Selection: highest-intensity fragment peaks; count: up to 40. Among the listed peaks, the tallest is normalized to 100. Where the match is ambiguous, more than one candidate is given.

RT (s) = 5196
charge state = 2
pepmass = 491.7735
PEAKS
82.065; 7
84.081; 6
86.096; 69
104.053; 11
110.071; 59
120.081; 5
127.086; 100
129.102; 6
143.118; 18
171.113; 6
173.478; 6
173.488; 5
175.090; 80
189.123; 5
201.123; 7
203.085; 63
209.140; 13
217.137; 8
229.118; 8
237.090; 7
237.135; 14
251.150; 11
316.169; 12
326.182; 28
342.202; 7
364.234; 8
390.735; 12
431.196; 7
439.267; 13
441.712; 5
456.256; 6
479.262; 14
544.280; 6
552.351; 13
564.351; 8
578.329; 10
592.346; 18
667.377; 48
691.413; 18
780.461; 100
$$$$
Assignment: AMLDLLHVA
Estimated confidence: confident
Mods: none
Molecular formula: C44H75N11O12S
Calculated mass: 981.5317 Da
Error: +0.7 ppm
Matched intensity: 73%
Protein's organism: Homo sapiens
Neutral mass: 981.532 Da
Residues whose order the peaks leave open: V8-A9
Fragment matches: 780.461 is y7; 175.090 is a2; 86.096 is immonium L/I; 203.085 is b2; 110.071 is immonium H; 667.377 is y6; 326.182 is y3; 237.135 is int. HV; 479.262 is int. DLLH; 552.351 is y5; 209.140 is int. HV-CO; 439.267 is y4; 390.735 is y7++; 316.169 is b3; 104.053 is immonium M; 251.150 is int. LH; 229.118 is int. LD; 364.234 is int. LLH; 431.196 is b4; 342.202 is int. LDL; 201.123 is int. LD-CO; 456.256 is y8++; 171.113 is y2-H2O; 544.280 is b5; 189.123 is y2

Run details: Material from Homo sapiens was analysed. Sample conditions: run type: fraction series; strain: SK-N-MC expressing HLA-A*02:01; material: cells; health: Ewing sarcoma; treatment: interferon gamma; dose: 100 IU/mL; time: 24 h; extract: HLA class I peptides (bb7.2 immunoprecipitation); fraction: 1. There was no protease digestion in this experiment. How were the spectra acquired? On Orbitrap Fusion, using HCD.